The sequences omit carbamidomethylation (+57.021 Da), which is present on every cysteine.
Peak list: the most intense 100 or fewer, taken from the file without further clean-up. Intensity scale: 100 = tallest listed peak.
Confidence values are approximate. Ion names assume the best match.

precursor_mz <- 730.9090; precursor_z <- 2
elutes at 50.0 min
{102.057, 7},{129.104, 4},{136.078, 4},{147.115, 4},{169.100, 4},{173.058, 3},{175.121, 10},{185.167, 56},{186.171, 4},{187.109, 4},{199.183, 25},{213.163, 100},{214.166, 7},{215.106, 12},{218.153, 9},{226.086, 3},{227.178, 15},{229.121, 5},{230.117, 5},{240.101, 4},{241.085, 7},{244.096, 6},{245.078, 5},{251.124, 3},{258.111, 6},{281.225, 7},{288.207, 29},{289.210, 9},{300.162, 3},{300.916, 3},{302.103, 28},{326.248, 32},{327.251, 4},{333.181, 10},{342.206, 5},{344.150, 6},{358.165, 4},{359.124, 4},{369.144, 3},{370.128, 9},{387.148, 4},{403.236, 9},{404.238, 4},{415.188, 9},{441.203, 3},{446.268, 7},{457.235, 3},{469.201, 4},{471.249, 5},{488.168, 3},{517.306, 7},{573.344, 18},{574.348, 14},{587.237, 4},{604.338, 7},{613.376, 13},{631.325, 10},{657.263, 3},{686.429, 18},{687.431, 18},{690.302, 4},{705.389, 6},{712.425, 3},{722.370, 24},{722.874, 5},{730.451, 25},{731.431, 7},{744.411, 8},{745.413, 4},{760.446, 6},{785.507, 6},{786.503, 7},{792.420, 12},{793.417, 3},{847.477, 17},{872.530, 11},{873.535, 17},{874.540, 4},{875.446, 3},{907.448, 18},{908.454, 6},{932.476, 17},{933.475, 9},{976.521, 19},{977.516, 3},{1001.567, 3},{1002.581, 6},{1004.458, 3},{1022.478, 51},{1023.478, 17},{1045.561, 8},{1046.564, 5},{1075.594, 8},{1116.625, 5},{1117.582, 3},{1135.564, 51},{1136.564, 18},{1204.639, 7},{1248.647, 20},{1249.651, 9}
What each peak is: 147.115 = y1+, 218.153 = y2+, 333.181 = y3+, 446.268 = y4+, 517.306 = y5+, 604.338 = y6+, 705.389 = y7+, 792.420 = y8+, 907.448 = y9+, 1022.478 = y10+, 1135.564 = y11+, 1248.647 = y12+, 213.163 = b2+, 326.248 = b3+, 129.104 = y1-H2O+, 1004.458 = y10-H2O+, 185.167 = a2+, 199.183 = int LI-CO, 227.178 = int LI, 229.121 = int LD, 342.206 = int ILD, 457.235 = int ILDD, 186.171 = a2+ isotope, 214.166 = b2+ isotope, 327.251 = b3+ isotope, 793.417 = y8+ isotope, 908.454 = y9+ isotope, 1023.478 = y10+ isotope, 1136.564 = y11+ isotope, 1249.651 = y12+ isotope
Top hit: VLILDDSTSALDAK
Confidence in the match: near certain, 99%
Modifications: none | Elemental formula: C63H109N15O24 | Monoisotopic mass: 1459.7770 Da | Precursor error: +18.1 ppm | Matched intensity: 48% | Backbone bonds with an ion: 12 of 13 | Protein: ABC transporter ATP-binding protein/permease (MX635_11705, A0AAW8RHD1) | Precursor neutral mass: 1459.803 Da
Likely co-fragmented peptide: VDENESVIGIDIR, 2+, precursor 729.89. Ions: 175.121 = y1+, 215.106 = b2+, 288.207 = y2+, 344.150 = b3+, 403.236 = y3+, 573.344 = y5+, 587.237 = b5+, 686.429 = y6+, 872.530 = y8+

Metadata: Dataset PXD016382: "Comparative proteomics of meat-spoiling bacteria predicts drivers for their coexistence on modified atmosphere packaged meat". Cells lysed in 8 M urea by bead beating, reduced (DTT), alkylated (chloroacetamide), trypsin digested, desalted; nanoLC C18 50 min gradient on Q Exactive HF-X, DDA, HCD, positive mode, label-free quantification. Recorded for this sample: material: bacterial cells; medium: meat simulation medium; time: exponential growth phase. The proteins had been digested by trypsin. Instrument: Q Exactive HF-X, HCD.